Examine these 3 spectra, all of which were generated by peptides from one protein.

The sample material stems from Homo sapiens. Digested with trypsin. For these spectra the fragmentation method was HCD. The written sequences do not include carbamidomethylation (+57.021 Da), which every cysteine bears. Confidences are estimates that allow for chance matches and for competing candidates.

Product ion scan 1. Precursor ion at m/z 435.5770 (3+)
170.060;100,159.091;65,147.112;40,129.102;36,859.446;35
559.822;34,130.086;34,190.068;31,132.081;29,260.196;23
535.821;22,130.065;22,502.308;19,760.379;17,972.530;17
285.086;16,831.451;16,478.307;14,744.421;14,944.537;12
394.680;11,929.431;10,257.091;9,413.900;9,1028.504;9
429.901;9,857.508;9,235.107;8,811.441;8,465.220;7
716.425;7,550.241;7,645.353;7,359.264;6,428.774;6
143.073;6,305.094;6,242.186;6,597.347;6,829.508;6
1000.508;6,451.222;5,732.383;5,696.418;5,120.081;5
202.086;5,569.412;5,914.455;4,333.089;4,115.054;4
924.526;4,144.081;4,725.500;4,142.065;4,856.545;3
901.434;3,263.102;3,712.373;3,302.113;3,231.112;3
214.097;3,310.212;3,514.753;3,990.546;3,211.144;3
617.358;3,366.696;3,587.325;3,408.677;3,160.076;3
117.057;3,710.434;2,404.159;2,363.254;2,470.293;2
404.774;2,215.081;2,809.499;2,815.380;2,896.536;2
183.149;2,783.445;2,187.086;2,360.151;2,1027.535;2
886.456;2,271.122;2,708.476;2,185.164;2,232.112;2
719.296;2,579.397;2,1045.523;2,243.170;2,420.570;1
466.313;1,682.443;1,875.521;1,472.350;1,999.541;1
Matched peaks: 147.112 y1 +K; 260.196 y2 +L; 359.264 y3 +V; 472.350 y4 +I; 725.500 y6 +RP; 363.254 y6++; 856.545 y7 +M; 428.774 y7++; 502.308 y8++ +F; 559.822 y9++ +D; 302.113 b2 +WD; 1045.523 b8; 129.102 y1-H2O; 130.086 y1-NH3; 242.186 y2-H2O; 243.170 y2-NH3; 708.476 y6-NH3; 719.296 b5-NH3; 360.151 b5-NH3++; 408.677 b6-NH3++; 929.431 b7-NH3; 465.220 b7-NH3++; 1028.504 b8-NH3; 514.753 b8-NH3++; 429.901 p-NH3+++; 310.212 internal-PIV; 466.313 internal-RPIV; 550.241 internal-DFMR; 120.081 imm. F; 159.091 imm. W
Ranked matches:
  WDFMRPIVLK, firm, 99%

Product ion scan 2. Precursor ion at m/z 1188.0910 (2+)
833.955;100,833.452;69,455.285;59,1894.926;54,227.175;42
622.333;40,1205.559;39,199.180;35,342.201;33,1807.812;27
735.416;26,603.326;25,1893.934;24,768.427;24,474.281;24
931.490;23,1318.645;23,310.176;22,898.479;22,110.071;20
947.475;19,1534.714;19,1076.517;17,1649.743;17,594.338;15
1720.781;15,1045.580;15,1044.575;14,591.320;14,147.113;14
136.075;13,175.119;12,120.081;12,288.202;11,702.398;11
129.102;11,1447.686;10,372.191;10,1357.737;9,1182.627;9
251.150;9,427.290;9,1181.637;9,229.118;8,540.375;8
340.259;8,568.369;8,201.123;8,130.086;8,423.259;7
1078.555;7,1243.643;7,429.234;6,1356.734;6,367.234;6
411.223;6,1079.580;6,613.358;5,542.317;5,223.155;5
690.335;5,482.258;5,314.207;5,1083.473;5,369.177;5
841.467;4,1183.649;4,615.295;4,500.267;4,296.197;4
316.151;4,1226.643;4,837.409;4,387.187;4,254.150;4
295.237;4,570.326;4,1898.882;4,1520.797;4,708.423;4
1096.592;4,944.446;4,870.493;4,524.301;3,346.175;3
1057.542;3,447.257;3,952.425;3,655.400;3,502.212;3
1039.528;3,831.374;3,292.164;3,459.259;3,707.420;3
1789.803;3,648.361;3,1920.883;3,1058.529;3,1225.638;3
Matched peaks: 175.119 y1 +R; 288.202 y2 +L; 474.281 y3 +W; 603.326 y4 +E; 702.398 y5 +V; 947.475 y7 +NM; 1076.517 y8 +E; 1205.559 y9 +E; 1318.645 y10 +I; 1447.686 y11 +E; 1534.714 y12 +S; 1649.743 y13 +D; 1720.781 y14 +A; 1807.812 y15 +S; 1920.883 y16 +I; 227.175 b2 +LI; 340.259 b3 +L; 455.285 b4 +D; 568.369 b5 +I; 655.400 b6 +S; 841.467 b8 +AD; 1057.542 b10 +SE; 1789.803 y15-H2O; 708.423 b7-H2O; 1039.528 b10-H2O; 199.180 a2; 427.290 a4; 540.375 a5; 316.151 internal-DIS; 342.201 internal-ILD; 387.187 internal-DISA; 429.234 internal-LDIS
Ranked matches:
  LILDISADSEIEENMVEWLR, firm, 99%

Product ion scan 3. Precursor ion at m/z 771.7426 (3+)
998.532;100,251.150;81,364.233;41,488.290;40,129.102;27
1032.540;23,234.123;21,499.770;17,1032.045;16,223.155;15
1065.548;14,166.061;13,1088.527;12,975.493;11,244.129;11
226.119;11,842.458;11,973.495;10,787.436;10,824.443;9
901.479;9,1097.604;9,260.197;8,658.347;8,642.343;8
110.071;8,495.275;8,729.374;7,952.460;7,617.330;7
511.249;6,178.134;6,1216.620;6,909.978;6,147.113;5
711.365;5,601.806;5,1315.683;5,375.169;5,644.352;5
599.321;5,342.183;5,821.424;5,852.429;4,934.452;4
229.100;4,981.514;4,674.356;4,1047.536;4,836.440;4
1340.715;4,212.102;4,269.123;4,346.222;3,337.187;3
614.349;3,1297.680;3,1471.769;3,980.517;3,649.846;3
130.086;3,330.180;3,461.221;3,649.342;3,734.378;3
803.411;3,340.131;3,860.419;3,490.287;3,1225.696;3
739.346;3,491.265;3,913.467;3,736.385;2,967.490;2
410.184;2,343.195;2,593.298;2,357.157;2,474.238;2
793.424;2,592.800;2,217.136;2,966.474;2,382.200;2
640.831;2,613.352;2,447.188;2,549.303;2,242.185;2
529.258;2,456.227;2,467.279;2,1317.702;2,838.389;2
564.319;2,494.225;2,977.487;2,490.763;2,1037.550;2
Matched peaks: 147.113 y1 +K; 260.197 y2 +L; 488.290 y4 +PM; 617.330 y5 +E; 787.436 y7 +GI; 901.479 y8 +N; 998.532 y9 +P; 499.770 y9++; 1097.604 y10 +V; 549.303 y10++; 1225.696 y11 +K; 613.352 y11++; 1340.715 y12 +D; 1471.769 y13 +M; 736.385 y13++; 836.440 y15++ +SL; 909.978 y16++ +F; 975.493 y17++ +M; 1032.045 y18++ +L; 251.150 b2 +LH; 364.233 b3 +L; 495.275 b4 +M; 642.343 b5 +F; 729.374 b6 +S; 842.458 b7 +L; 973.495 b8 +M; 1088.527 b9 +D; 1216.620 b10 +K; 1315.683 b11 +V; 658.347 b11++; 913.467 b16++; 129.102 y1-H2O; 130.086 y1-NH3; 242.185 y2-H2O; 599.321 y5-H2O; 980.517 y9-H2O; 981.514 y9-NH3; 490.763 y9-H2O++; 346.222 b3-H2O; 711.365 b6-H2O; 824.443 b7-H2O; 1297.680 b11-H2O; 649.342 b11-H2O++; 223.155 a2; 467.279 a4; 614.349 a5; 212.102 internal-PN; 229.100 internal-PM; 244.129 internal-DK; 269.123 internal-PNG; 342.183 internal-PML; 343.195 internal-DKV; 375.169 internal-MDK; 447.188 internal-SLMD; 474.238 internal-MDKV; 511.249 internal-PNGIE; 529.258 internal-HLMF; 110.071 imm. H; 649.846 b11-H2O++ iso1; 1032.540 y18++ iso1
Ranked matches:
  LHLMFSLMDKVPNGIEPMLK, firm, 99%

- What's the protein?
  Cullin-5 (CUL5, Q93034).

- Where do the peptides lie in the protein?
  WDFMRPIVLK (19-28), LHLMFSLMDKVPNGIEPMLK (293-312), LILDISADSEIEENMVEWLR (462-481).

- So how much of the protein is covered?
  The sequence coverage is 50 of 780 residues, equal to 6%.